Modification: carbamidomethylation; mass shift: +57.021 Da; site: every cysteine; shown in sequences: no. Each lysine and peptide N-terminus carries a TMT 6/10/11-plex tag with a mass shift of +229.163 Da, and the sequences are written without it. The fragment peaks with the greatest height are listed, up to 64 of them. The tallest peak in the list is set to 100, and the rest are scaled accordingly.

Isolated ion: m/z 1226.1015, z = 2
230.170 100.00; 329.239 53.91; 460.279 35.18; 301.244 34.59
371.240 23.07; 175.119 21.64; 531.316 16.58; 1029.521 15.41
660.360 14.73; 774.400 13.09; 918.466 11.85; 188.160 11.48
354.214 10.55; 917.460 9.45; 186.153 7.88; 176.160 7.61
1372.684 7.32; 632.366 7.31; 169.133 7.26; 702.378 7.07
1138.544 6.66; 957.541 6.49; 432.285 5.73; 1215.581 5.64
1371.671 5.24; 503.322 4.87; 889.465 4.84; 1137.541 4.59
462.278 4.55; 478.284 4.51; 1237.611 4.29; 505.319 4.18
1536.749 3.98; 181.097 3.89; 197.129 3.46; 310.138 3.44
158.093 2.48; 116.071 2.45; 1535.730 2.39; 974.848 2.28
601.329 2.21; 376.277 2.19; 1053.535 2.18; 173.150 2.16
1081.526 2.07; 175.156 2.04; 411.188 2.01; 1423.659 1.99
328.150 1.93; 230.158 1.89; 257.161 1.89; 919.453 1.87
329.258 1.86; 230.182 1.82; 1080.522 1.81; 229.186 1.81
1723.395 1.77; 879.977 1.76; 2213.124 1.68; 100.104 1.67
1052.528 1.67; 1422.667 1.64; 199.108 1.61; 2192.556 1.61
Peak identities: 175.119 y1 +R, 371.240 y3 +PV, 601.329 y5 +TE, 702.378 y6 +T, 1029.521 y9 +PTE, 1215.581 y11 +GE, 1371.671 y13 +GV, 329.239 b1 +V, 460.279 b2 +M, 531.316 b3 +A, 660.360 b4 +E, 774.400 b5 +N, 917.460 b6 +E[Methyl], 1080.522 b7 +Y, 1137.541 b8 +G, 1422.667 b11 +VGE, 158.093 y1-NH3, 257.161 y2-NH3, 354.214 y3-NH3, 301.244 a1, 432.285 a2, 503.322 a3, 632.366 a4, 889.465 a6, 1052.528 a7, 169.133 int. PV-CO, 181.097 int. PT-H2O, 197.129 int. PV, 199.108 int. PT, 310.138 int. EPT-H2O, 328.150 int. EPT, 230.170 tag ion, 1053.535 a7 iso1, 1081.526 b7 iso1, 1372.684 y13 iso1, 1423.659 b11 iso1
Best match: VMAENE[Methyl]YGVGEPTETTEPVR - 90%
Mods: methylation on E6
Chemical formula: C102[13C]4H168N25[15N]O38S
Calculated mass: 2450.1838 Da
Matched intensity: 80%
Bond coverage: 14 of 19
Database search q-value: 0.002
Protein match: Titin (Ttn, A2ASS6)
Location: 22730-22749
Protein's organism: Mus musculus

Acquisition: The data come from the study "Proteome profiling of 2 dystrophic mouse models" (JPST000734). The analysed material came from Mus musculus. Digest: trypsin. Spectra from Q Exactive, fragmentation method HCD.